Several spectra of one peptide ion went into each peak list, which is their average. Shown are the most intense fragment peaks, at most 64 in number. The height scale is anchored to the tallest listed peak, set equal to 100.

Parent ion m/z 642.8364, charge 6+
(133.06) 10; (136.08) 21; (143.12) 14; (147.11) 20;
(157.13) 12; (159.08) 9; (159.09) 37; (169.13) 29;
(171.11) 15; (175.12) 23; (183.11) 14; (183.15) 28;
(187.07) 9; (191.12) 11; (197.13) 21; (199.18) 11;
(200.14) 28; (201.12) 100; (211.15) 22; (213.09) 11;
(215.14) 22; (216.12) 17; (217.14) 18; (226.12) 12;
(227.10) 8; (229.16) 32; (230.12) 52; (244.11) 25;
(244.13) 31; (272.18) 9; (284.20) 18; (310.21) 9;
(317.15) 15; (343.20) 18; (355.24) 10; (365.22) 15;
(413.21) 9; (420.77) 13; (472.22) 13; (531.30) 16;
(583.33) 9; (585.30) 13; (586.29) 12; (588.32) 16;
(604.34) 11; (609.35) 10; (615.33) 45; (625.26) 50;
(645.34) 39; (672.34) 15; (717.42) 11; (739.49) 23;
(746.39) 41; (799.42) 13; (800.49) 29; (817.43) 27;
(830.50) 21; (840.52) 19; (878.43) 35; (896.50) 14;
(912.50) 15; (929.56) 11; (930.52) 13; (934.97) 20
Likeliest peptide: DLIGWIDQPSVELSNALMHHPDINLILATGGPGMVK
Assignment confidence: 0.60
Not ruled out: none found
Marked peaks:
(133.06) 10 <unknown>; (136.08) 21 <unknown>; (143.12) 14 <unknown>; (147.11) 20 <y1>;
(157.13) 12 <unknown>; (159.08) 9 <unknown>; (159.09) 37 <immonium W>; (169.13) 29 <unknown>;
(171.11) 15 <unknown>; (175.12) 23 <unknown>; (183.11) 14 <unknown>; (183.15) 28 <unknown>;
(187.07) 9 <unknown>; (191.12) 11 <unknown>; (197.13) 21 <unknown>; (199.18) 11 <unknown>;
(200.14) 28 <unknown>; (201.12) 100 <a2>; (211.15) 22 <unknown>; (213.09) 11 <unknown>;
(215.14) 22 <unknown>; (216.12) 17 <unknown>; (217.14) 18 <unknown>; (226.12) 12 <unknown>;
(227.10) 8 <unknown>; (229.16) 32 <y2-NH3>; (230.12) 52 <internal ATG>; (244.11) 25 <unknown>;
(244.13) 31 <unknown>; (272.18) 9 <unknown>; (284.20) 18 <internal LIG>; (310.21) 9 <unknown>;
(317.15) 15 <unknown>; (343.20) 18 <internal LATG>; (355.24) 10 <unknown>; (365.22) 15 <unknown>;
(413.21) 9 <internal PSVE>; (420.77) 13 <unknown>; (472.22) 13 <internal GWID>; (531.30) 16 <y5>;
(583.33) 9 <unknown>; (585.30) 13 <b5>; (586.29) 12 <unknown>; (588.32) 16 <y6>;
(604.34) 11 <unknown>; (609.35) 10 <unknown>; (615.33) 45 <unknown>; (625.26) 50 <unknown>;
(645.34) 39 <y7>; (672.34) 15 <unknown>; (717.42) 11 <unknown>; (739.49) 23 <unknown>;
(746.39) 41 <y8>; (799.42) 13 <y9-H2O>; (800.49) 29 <unknown>; (817.43) 27 <y9>;
(830.50) 21 <unknown>; (840.52) 19 <unknown>; (878.43) 35 <unknown>; (896.50) 14 <unknown>;
(912.50) 15 <y10-H2O>; (929.56) 11 <unknown>; (930.52) 13 <y10>; (934.97) 20 <unknown>

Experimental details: Source species: Escherichia coli. The technique used to fragment the peptides was HCD.